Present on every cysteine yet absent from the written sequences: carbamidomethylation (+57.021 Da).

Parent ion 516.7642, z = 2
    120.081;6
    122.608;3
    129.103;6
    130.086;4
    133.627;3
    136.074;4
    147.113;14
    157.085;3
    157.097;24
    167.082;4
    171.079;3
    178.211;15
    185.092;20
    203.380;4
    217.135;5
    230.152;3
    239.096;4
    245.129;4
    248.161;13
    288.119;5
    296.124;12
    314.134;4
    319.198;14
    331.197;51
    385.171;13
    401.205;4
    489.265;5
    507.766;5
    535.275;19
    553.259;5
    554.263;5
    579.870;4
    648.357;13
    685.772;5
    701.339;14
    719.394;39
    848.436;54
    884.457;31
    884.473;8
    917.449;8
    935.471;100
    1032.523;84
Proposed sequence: PSEALSEATK
Reliability: 99%
Theoretical neutral mass: 1031.5135 Da; Mass error: +0.3 ppm; Share of listed intensity explained: 72%; Bond coverage: 8 of 9; From protein: Dentin sialophosphoprotein (LOC113497177, A0A7E5VVM6); Location: 452-461; Precursor neutral mass: 1031.514 Da
Peak assignments: 935.47 (y9); 1032.52 (precursor); 848.44 (y8); 719.39 (y7); 157.10 (a2); 185.09 (b2); 535.28 (y5); 147.11 (y1); 319.20 (y3); 248.16 (y2); 385.17 (b4); 648.36 (y6); 296.12 (b3-18); 917.45 (y9-18); 129.10 (y1-18); 507.77 (precursor-18^2+); 288.12 (internal SEA); 314.13 (b3); 401.21 (internal SEAL); 167.08 (b2-18); 130.09 (y1-17); 230.15 (y2-18)

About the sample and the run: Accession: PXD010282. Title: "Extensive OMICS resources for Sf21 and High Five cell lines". The study's record names Spodoptera frugiperda and Trichoplusia ni. Recorded for this sample: strain: High Five; material: cells; extract: tryptic peptides, high pH reversed-phase prefractionated; method: MaxQuant Andromeda peak list, HCD FTMS. The proteins were cleaved with trypsin. Fragments with a clear isotope pattern were recalculated as singly charged ions.